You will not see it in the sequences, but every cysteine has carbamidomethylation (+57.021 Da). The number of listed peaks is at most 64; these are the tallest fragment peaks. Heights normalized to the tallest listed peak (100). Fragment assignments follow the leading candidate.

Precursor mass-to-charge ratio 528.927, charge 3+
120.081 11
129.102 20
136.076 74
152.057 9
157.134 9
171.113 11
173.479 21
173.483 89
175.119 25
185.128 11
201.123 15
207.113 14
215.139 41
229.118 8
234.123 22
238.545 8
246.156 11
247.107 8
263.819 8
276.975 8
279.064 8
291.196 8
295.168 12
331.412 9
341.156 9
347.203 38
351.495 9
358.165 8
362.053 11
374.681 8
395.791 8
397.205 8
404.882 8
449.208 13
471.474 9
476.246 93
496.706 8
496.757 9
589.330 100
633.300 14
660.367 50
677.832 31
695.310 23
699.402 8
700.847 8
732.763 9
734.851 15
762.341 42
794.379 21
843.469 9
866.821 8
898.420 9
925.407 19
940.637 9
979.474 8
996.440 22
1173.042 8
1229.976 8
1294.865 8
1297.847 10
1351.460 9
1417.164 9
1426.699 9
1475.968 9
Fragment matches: 175.12 [y1], 246.16 [y2], 347.20 [y3], 476.25 [y4], 589.33 [y5], 295.17 [y5 2+], 660.37 [y6], 633.30 [b7], 762.34 [b8], 925.41 [b9], 996.44 [b10], 157.13 [int(AL-CO)], 185.13 [int(AL)], 120.08 [imm(F)], 136.08 [imm(Y)]
Match: DKFAGGGEYALETAR - 0.98
Modifications: none | Protein: Maf-like protein (CHLRE_05g243451v5, A0A2K3DSC0) | Protein's organism: Chlamydomonas reinhardtii | Precursor neutral mass: 1583.759 Da | Stretches of unproven order: D1-G7

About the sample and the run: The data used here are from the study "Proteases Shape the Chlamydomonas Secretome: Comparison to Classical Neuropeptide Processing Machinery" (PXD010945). Derived from Chlamydomonas reinhardtii. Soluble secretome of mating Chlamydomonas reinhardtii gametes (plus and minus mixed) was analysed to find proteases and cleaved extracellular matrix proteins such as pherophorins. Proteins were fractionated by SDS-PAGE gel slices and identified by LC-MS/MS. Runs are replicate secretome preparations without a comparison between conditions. Sample details: material: soluble secretome of mating gametes; extract: SDS-PAGE gel slice, tryptic digest. enzyme=trypsin. Fragmentation was carried out by HCD, with Orbitrap Fusion as the instrument.